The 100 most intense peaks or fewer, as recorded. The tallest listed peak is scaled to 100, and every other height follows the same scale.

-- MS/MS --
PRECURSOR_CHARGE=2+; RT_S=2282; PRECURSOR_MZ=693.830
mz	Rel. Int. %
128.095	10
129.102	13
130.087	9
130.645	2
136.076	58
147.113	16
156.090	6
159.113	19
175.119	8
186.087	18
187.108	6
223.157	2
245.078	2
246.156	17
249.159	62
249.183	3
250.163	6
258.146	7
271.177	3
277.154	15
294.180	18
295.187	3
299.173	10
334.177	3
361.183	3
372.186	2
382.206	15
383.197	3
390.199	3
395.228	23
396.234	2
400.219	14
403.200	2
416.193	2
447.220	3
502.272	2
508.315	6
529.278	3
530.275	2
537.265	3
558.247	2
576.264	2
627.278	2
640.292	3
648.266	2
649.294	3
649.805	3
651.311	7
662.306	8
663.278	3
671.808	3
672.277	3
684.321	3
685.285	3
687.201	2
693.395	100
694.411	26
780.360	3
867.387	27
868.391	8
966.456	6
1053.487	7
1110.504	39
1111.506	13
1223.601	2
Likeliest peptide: YLGSVSENFQDK
Confidence: secure, 99%
Theoretical neutral mass: 1385.6463 Da
Explained intensity: 50%
Bonds covered: 10 of 11
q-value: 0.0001
Protein's organism: Saccharomyces cerevisiae
Stretches of unproven order: Q10-D11
Peak identities: 249.159 a2 | 136.076 imm. Y | 1110.504 y10 | 867.387 y7 | 159.113 int. SV-28 | 147.113 y1 | 277.154 b2 | 129.102 y1-18 | 1111.506 y10 13C | 130.087 y1-17 | 868.391 y7 13C | 258.146 int. LGS | 1053.487 y9 | 651.311 y5 | 966.456 y8 | 250.163 a2 13C | 187.108 int. SV | 537.265 y4 | 390.199 y3 | 780.360 y6 | 334.177 b3 | 372.186 y3-18 | 502.272 b5-18 | 1223.601 y11 | 403.200 b4-18

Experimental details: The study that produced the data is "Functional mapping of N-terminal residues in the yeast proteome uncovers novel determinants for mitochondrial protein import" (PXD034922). The sample material stems from Saccharomyces cerevisiae. Conditions of this sample: strain: BY4741; material: cells; genotype: NAT3-protein A tagged; treatment: bait Nat3p (NatB); extract: IgG affinity purification of translating ribosomes (sel-TRAP). Protease for the digest: trypsin. MS instrument: Q Exactive | fragmentation: HCD.